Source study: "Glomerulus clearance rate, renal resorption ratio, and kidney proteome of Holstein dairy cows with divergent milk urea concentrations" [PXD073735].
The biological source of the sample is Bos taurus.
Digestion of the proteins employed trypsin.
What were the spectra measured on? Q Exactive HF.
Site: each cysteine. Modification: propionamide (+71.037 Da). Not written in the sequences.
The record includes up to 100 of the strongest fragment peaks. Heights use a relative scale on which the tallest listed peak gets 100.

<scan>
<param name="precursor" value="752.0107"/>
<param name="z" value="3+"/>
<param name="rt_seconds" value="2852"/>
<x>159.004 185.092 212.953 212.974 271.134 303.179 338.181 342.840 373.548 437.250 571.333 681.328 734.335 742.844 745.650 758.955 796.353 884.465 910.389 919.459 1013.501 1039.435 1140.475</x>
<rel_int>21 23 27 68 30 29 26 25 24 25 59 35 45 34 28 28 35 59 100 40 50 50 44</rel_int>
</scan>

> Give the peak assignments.
- y7, 910.389
- b5, 571.333
- b8, 884.465
- y8, 1039.435
- b9, 1013.501
- y9, 1140.475
- y6, 796.353
- y5, 681.328
- y2, 338.181
- y3, 437.250
- int. PS, 185.092

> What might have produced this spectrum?
GIRPFPSEETTENDEDVYR
Confidence: 0.99